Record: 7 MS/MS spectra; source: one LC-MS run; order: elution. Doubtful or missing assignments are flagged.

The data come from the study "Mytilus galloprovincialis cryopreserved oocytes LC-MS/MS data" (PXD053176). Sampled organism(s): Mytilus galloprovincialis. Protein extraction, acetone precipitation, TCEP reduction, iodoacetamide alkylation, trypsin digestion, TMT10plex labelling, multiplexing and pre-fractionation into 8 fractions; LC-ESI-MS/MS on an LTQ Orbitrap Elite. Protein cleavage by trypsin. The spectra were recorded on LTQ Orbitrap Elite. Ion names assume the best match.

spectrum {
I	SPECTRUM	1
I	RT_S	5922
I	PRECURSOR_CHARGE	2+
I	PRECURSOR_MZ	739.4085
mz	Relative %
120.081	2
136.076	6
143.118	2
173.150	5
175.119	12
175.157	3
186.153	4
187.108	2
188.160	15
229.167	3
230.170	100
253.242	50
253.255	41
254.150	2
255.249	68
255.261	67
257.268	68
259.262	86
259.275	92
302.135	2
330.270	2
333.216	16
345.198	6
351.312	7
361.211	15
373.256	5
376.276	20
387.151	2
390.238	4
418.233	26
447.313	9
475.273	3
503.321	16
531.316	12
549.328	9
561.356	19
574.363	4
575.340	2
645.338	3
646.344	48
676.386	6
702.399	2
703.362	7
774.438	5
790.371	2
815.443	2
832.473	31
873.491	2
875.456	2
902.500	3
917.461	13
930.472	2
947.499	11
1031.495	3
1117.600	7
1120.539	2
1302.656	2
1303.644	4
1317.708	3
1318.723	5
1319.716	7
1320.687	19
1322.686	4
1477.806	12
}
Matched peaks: y1 +K[+229.1629] at 376.276, y2 +A at 447.313, y3 +N at 561.356, y4 +D at 676.386, y6 +GV at 832.473, y7 +N[+0.9840] at 947.499, y9 +GL at 1117.600, b1 +[+229.1629]-M at 361.211, b2 +G at 418.233, b3 +L at 531.316, b4 +N[+0.9840] at 646.344, b5 +G at 703.362, b7 +VD at 917.461, b8 +N at 1031.495, y6-NH3 at 815.443, y7-NH3 at 930.472, a1 at 333.216, a2 at 390.238, a3 at 503.321, p at 1477.806, internal-N[+0.9840]GVD at 387.151, whole tag at 230.170
Leading candidate: [+229.1629]-MGLN[+0.9840]GVDNAK[+229.1629] - 0.99

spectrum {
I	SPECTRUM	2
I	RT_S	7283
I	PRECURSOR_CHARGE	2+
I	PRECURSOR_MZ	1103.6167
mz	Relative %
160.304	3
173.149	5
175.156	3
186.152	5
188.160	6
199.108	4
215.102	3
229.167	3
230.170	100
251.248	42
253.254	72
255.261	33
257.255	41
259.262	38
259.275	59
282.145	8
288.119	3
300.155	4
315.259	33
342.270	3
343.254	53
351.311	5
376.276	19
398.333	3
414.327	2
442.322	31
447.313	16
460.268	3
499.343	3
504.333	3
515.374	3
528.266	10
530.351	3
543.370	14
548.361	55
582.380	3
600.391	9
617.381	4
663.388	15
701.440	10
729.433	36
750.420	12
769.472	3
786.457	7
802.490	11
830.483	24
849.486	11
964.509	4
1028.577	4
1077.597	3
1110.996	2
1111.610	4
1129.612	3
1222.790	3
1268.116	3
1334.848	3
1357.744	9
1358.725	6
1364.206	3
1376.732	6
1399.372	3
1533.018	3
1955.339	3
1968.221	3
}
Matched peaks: y1 +K[+229.1629] at 376.276, y2 +A at 447.313, y3 +T at 548.361, y4 +N[+0.9840] at 663.388, y5 +S at 750.420, y6 +V at 849.486, y7 +D at 964.509, y8 +I at 1077.597, b1 +[+229.1629]-I at 343.254, b2 +V at 442.322, b3 +T at 543.370, b4 +G at 600.391, b5 +E at 729.433, b6 +T at 830.483, b8 +PT at 1028.577, b11 +TID at 1357.744, y3-H2O at 530.351, y11-H2O at 1358.725, b4-H2O at 582.380, b9-H2O at 1111.610, a1 at 315.259, a2 at 414.327, a3 at 515.374, a5 at 701.440, a6 at 802.490, internal-TP at 199.108, internal-DV at 215.102, internal-TPT-H2O at 282.145, internal-TGE at 288.119, internal-TPT at 300.155, internal-PTTID at 528.266, whole tag at 230.170
Leading candidate: [+229.1629]-IVTGETPTTIDVSN[+0.9840]TAK[+229.1629] - 0.99

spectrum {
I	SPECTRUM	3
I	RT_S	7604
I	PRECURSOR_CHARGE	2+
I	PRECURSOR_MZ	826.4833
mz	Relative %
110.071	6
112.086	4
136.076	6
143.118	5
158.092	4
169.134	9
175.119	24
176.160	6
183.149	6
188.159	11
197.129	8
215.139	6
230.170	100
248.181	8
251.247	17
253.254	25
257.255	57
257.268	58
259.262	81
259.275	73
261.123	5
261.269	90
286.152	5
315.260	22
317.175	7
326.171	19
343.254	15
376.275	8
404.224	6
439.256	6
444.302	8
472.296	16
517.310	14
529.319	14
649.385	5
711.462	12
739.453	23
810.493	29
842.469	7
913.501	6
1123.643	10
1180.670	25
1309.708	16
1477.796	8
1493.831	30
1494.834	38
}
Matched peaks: -
Leading candidate: unassigned

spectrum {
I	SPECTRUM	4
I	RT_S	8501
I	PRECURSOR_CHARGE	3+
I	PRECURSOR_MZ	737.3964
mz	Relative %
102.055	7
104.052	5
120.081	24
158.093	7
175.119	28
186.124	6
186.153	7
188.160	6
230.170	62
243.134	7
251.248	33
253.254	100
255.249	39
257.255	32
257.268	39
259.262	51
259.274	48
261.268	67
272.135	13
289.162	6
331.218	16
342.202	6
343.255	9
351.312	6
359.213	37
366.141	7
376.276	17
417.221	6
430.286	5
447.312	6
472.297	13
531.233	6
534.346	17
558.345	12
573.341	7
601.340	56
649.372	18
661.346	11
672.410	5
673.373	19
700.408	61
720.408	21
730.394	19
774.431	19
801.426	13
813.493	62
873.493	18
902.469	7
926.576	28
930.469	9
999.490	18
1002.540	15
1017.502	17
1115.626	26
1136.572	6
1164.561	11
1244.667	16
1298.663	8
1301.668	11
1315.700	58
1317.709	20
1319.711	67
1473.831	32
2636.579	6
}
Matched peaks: y1 +K[+229.1629] at 376.276, y2 +A at 447.312, y3 +S at 534.346, y4 +N[+0.9840] at 649.372, y5 +A at 720.408, b1 +[+229.1629]-I at 343.255, b2 +S at 430.286, b3 +Q at 558.345, b4 +N[+0.9840] at 673.373, b5 +G at 730.394, b6 +A at 801.426, b7 +E at 930.469, b8 +S at 1017.502, b8-H2O at 999.490, Imm-E at 102.055, Imm-F at 120.081, whole tag at 230.170
Leading candidate: [+229.1629]-ISQN[+0.9840]GAESFINVAN[+0.9840]SAK[+229.1629] - 0.99

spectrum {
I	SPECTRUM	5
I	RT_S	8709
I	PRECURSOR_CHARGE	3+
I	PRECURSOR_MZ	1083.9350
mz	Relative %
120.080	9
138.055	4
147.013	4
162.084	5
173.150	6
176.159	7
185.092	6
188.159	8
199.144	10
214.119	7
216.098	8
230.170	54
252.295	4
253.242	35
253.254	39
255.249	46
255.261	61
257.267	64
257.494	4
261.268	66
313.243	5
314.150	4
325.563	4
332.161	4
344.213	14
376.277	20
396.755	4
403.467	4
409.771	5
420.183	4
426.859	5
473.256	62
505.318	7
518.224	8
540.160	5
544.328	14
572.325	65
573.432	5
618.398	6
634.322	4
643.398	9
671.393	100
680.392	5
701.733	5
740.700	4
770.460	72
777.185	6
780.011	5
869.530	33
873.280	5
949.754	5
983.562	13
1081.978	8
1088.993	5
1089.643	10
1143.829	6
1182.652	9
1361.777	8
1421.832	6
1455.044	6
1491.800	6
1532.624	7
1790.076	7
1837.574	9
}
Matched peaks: y1 +K[+229.1629] at 376.277, y2 +E at 505.318, y3 +L at 618.398, b1 +[+229.1629]-N at 344.213, b2 +E at 473.256, b3 +V at 572.325, b4 +V at 671.393, b5 +V at 770.460, b6 +V at 869.530, a3 at 544.328, a4 at 643.398, internal-PS at 185.092, internal-VV at 199.144, internal-VN at 214.119, internal-NT at 216.098, internal-PSF-H2O at 314.150, internal-PSF at 332.161, internal-PSFAD at 518.224, Imm-F at 120.080, whole tag at 230.170
Leading candidate: [+229.1629]-NEVVVVNTPSFADSISDGDVK[+229.1629]LEK[+229.1629] - 0.90

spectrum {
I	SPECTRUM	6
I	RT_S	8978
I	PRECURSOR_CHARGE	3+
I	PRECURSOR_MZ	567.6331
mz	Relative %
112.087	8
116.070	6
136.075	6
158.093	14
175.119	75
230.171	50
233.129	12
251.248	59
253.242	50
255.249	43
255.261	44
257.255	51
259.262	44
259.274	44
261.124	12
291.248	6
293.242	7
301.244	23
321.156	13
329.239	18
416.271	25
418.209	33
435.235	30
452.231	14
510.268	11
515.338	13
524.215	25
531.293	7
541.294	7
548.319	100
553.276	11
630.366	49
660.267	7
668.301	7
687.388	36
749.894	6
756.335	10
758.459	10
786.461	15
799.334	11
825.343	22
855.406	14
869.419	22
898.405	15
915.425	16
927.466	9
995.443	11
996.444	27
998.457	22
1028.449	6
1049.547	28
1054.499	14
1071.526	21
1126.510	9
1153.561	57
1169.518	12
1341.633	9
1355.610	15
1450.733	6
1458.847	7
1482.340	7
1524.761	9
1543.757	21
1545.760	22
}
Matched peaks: y1 +R at 175.119, y3 +PY at 435.235, y4 +L at 548.319, y9 at 1071.526, b1 +[+229.1629]-V at 329.239, b2 +S at 416.271, b3 +V at 515.338, b4 +D at 630.366, b5 +G at 687.388, b6 +V at 786.461, y1-NH3 at 158.093, y2-NH3 at 321.156, y3-NH3 at 418.209, y4-NH3 at 531.293, y5-NH3 at 668.301, y6-NH3 at 799.334, y7-NH3 at 898.405, y9-NH3 at 1054.499, y10-NH3 at 1169.518, a1 at 301.244, a6 at 758.459, internal-PY-CO at 233.129, internal-PY at 261.124, Imm-R-NH3 at 112.087, Imm-Y at 136.075, whole tag at 230.171
Leading candidate: [+229.1629]-VSVDGVVMDLPYR with a sodium ion in place of a proton (+21.982 Da); the site is not settled - 0.90

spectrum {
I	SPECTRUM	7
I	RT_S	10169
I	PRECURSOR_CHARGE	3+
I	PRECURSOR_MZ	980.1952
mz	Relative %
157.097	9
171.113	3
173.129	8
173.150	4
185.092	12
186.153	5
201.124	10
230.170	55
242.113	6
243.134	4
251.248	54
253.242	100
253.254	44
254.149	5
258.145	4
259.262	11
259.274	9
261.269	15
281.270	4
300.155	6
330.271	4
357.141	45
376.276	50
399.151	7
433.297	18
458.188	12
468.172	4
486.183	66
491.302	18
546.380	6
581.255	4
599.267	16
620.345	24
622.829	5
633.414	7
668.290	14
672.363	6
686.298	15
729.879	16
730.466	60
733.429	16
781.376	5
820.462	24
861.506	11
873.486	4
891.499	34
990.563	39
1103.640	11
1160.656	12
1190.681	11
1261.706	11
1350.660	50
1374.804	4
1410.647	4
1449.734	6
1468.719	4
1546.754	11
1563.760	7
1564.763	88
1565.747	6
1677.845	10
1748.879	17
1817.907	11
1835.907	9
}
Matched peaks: y1 +K[+229.1629] at 376.276, y2 +D at 491.302, y3 +E at 620.345, y4 +I at 733.429, y5 +S at 820.462, y6 +A at 891.499, y8 +IV at 1103.640, y9 +S at 1190.681, y11 +IA at 1374.804, y6-H2O at 873.486, internal-VAS at 258.145, internal-DIA at 300.155, internal-ENDV at 458.188, whole tag at 230.170
Leading candidate: [+229.1629]-K[+229.1629]NEC[+57.0215]ENDVDIASIVASIEDK[+229.1629] at M+2 - 0.85; or [+229.1629]-K[+229.1629]N[+0.9840]EC[+57.0215]ENDVDIASIVASIEDK[+229.1629] at M+1 - 0.05; or [+229.1629]-K[+229.1629]NEC[+57.0215]EN[+0.9840]DVDIASIVASIEDK[+229.1629] at M+1 - 0.05
A deamidated peptide is hard to tell from a heavier isotope of the unmodified one.